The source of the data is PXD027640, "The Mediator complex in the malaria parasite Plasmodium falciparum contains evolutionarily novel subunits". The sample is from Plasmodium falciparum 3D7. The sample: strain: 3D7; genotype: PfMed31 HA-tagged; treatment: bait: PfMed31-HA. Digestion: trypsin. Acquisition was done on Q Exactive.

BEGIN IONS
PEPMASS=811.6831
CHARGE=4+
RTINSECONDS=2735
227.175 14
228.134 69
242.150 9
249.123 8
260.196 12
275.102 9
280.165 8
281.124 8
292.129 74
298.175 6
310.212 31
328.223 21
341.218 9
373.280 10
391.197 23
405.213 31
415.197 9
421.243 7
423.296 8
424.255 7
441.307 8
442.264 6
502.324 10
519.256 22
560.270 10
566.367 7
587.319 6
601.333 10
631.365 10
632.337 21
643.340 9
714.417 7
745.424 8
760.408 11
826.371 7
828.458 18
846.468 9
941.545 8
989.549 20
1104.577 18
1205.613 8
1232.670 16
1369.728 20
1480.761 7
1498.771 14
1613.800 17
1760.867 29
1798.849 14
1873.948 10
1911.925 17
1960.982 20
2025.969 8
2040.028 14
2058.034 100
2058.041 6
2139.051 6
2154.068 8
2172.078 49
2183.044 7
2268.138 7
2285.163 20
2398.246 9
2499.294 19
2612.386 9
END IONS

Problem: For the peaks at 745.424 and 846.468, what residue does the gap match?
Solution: The separation is 101.044, consistent with threonine (T) at residue mass 101.048.

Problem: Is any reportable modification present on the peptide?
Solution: No.

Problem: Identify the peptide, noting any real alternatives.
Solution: NIYQIITLINPSLFDEHKDTKEEELLK
Chance of being right: 99%

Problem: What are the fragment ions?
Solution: internal II 227.18; b2 228.13; internal QI 242.15; y2 260.20; internal PSL-18 280.17; internal YQ 292.13; internal PSL 298.18; internal IIT-18 310.21; internal IIT 328.22; internal LIN 341.22; y3 373.28; b3 391.20; internal IYQ 405.21; internal IITL 441.31; internal TLIN 442.26; y4 502.32; b4 519.26; internal PSLFD 560.27; y5 631.37; b5 632.34; b6 745.42; y6 760.41; b7-18 828.46; b7 846.47; b8-18 941.55; y8 989.55; y9 1104.58; y10 1232.67; y11 1369.73; y12-18 1480.76; y12 1498.77; y13 1613.80; y14 1760.87; y15 1873.95; y16 1960.98; y17-18 2040.03; y17 2058.04; y18-18 2154.07; y18 2172.08; y19-17 2268.14; y19 2285.16; y20 2398.25; y21 2499.29; y22 2612.39

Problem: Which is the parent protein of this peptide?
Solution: Chromatin remodeling protein (PF3D7_1104200, Q8IIW0), residues 1024 to 1050.